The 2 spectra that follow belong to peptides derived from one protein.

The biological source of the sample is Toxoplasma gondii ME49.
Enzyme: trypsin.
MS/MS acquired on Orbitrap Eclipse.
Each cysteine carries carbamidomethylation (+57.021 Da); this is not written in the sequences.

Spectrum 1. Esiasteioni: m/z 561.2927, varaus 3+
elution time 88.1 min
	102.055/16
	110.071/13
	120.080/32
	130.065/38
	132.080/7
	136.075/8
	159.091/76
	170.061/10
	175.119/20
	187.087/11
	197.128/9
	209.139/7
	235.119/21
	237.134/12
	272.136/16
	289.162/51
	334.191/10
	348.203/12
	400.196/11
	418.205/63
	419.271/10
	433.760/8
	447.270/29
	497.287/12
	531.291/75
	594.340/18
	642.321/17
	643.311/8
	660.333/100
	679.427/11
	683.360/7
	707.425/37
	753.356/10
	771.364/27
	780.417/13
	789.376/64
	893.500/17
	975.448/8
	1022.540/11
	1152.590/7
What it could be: {"LPHVLFWEELENR": "98%"}
Peaks accounted for:
102.055,E immonium
110.071,H immonium
120.080,F immonium
159.091,W immonium
175.119,y1
209.139,internal HV-CO
235.119,internal PH
237.134,internal HV
272.136,y2-NH3
289.162,y2
348.203,b3
400.196,y3-H2O
418.205,y3
447.270,b4
497.287,internal HVLF
531.291,y4
594.340,internal PHVLF
642.321,y5-H2O
643.311,y5-NH3
660.333,y5
679.427,a6
707.425,b6
771.364,y6-H2O
780.417,internal PHVLFW
789.376,y6
893.500,b7
975.448,y7
1022.540,b8

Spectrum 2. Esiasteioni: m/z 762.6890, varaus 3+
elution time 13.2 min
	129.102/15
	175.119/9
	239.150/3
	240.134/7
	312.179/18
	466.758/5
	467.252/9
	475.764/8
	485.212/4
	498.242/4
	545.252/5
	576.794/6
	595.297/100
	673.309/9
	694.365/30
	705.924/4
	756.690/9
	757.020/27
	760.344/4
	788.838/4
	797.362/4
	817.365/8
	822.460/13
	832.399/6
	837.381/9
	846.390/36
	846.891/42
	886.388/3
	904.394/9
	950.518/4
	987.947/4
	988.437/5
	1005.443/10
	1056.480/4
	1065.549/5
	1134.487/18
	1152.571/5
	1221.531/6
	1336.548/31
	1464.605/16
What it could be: {"RVCEGASGSTESDQKVPGEHR": "99%"}
Peaks accounted for:
175.119,y1
239.150,b2-NH3
312.179,y2
466.758,y8-H2O++
467.252,y8-NH3++
475.764,y8++
498.242,y4
545.252,b4
576.794,y10++
595.297,y5
673.309,b6
694.365,y6
756.690,p-H2O+++
757.020,p-NH3+++
760.344,b7
817.365,b8
822.460,y7
837.381,b16-H2O++
846.390,b16++
846.891,b16++ isotope
886.388,b9-H2O
904.394,b9
950.518,y8
987.947,b19++
1005.443,b10
1056.480,b20++
1065.549,y9
1134.487,b11
1152.571,y10
1221.531,b12
1336.548,b13
1464.605,b14

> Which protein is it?
Peptidase, M28 family protein (TGME49_225850, S8F0T7).